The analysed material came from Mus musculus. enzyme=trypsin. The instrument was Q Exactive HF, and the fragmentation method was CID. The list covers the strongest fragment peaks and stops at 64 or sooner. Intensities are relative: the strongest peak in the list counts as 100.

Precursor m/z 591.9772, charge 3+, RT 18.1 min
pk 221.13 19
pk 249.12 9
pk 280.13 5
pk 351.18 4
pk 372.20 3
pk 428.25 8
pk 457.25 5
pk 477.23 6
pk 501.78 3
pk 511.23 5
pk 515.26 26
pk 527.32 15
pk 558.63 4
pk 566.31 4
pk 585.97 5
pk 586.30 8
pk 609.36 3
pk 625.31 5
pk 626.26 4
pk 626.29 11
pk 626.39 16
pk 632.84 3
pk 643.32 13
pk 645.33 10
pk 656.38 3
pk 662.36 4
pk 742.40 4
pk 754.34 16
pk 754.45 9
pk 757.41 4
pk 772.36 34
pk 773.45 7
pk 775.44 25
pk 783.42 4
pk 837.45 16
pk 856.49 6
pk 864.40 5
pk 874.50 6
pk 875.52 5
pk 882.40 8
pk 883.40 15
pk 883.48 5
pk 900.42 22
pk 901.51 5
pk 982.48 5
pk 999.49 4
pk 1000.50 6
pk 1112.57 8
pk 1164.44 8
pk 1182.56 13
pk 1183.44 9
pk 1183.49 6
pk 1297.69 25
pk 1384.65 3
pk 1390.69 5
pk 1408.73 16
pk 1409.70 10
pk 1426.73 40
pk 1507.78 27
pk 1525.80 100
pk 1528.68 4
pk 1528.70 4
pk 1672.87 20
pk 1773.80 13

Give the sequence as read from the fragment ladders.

From precursor m/z 591.9772 and charge 3+, the neutral mass comes to 1772.910 Da.

y series read C-terminus first; origin at water plus a proton (19.018):
y? 515.26: +496.24 = residues left unassigned
y? 643.32: +128.06 = Q
y? 772.36: +129.04 = E
y? 900.42: +128.06 = Q
y? 999.49: +99.07 = V
y? 1112.57: +113.08 = L/I
y? 1297.69: +185.12 = K(+57.02)
y? 1426.73: +129.04 = E
y? 1525.80: +99.07 = V
y? 1672.87: +147.07 = F
From: last y ion; to: whole peptide (MH+); difference: 101.05 = T

In the b series, reading runs from the N-terminus and begins at a proton (1.007):
b2 249.12: +248.11 = a gap consistent with F + T
b4 477.23: +228.11 = a gap consistent with D + L/I, or E + V, or M + P
b? 775.44: +298.21 = residues left unassigned
b? 874.50: +99.06 = V

The steps fix TFVEK[Carbamidomethyl]LVQEQ[gap 496.24], where a mass stands for residues that they leave open. L stands for leucine or isoleucine, which have the same mass.

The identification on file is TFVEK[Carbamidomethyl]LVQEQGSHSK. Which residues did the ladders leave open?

496.24: GSHSK, 496.239 by calculation
Peptide mass: 1772.906 Da (calculated).

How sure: very likely
Fragment assignments:
a2	221.13
b2	249.12
int(EK[Carbamidomethyl]L)	428.25
b4	477.23
b8(2+)	501.78
y5	515.26
int(VEK[Carbamidomethyl]L)	527.32
b9(2+)	566.31
prec-H2O(3+)	585.97
prec-NH3(3+)	586.30
y6-H2O	625.31
y6-NH3	626.29
y6	643.32
b5-NH3	645.33
y7-H2O	754.34
y7	772.36
b6	775.44
b7-H2O	856.49
b7	874.50
y8-NH3	883.40
y8	900.42
y9	999.49
y10	1112.57
y11	1297.69
y12-H2O	1408.73
y12-NH3	1409.70
y12	1426.73
y13-H2O	1507.78
y13	1525.80
y14	1672.87